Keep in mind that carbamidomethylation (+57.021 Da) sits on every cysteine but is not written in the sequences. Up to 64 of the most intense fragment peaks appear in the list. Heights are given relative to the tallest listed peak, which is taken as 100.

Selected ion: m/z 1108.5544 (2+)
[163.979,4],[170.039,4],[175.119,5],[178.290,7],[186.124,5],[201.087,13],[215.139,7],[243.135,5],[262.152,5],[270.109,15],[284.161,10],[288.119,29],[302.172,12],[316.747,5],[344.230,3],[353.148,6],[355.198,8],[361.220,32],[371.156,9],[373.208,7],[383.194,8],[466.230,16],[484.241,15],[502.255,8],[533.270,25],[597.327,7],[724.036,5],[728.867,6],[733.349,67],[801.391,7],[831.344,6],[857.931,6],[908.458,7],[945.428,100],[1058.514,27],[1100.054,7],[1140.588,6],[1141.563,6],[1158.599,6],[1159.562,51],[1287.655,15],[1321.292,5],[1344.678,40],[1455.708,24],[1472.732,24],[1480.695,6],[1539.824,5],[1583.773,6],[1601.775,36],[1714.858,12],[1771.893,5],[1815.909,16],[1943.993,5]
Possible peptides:
#1 AESITIEQGKTLPDAEGDVSR (confidence 0.99)
PTMs: none | Monoisotopic mass: 2215.0968 Da | Precursor mass error: -1.2 ppm | Cleavages seen: 16 of 20 | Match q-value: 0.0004 | Protein match: Probable methylmalonate-semialdehyde/malonate-semialdehyde dehydrogenase [acylating], mitochondrial (alh-8, P52713) | Protein's organism: Caenorhabditis elegans | Termini: one end was not made by the enzyme | Stretches of unproven order: A1-E2, P13-D14, A15-E16, G17-D18
Identified fragments:
* 175.12 = y1
* 262.15 = y2
* 361.22 = y3
* 533.27 = y5
* 733.35 = y7
* 945.43 = y9
* 1058.51 = y10
* 1159.56 = y11
* 1287.66 = y12
* 1344.68 = y13
* 1472.73 = y14
* 1601.78 = y15
* 801.39 = y15 2+
* 1714.86 = y16
* 857.93 = y16 2+
* 1815.91 = y17
* 908.46 = y17 2+
* 201.09 = b2
* 288.12 = b3
* 502.26 = b5
* 1158.60 = b11
* 831.34 = y8-NH3
* 1455.71 = y14-NH3
* 1583.77 = y15-H2O
* 270.11 = b3-H2O
* 383.19 = b4-H2O
* 484.24 = b5-H2O
* 597.33 = b6-H2O
* 1140.59 = b11-H2O
* 1141.56 = b11-NH3
* 1100.05 = precursor-NH3 2+
* 186.12 = int GK
* 215.14 = int IT
* 243.14 = int IE
* 284.16 = int SIT-H2O
* 302.17 = int SIT

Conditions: Species: Caenorhabditis elegans. Conditions of this sample: strain: syp-4::ha(ie29); gfp::cosa-1(meIs8); genotype: HA-tagged SYP-4, GFP-tagged COSA-1; material: meiotic nuclei from germline; time: young adult (48 hours after L1); medium: peptone-enriched nematode growth medium with E. coli OP50; treatment: bait: anti-HA antibody (SYP-4::HA); extract: anti-HA immunoprecipitation, in-gel digestion. Enzyme used for proteolysis: chymotrypsin.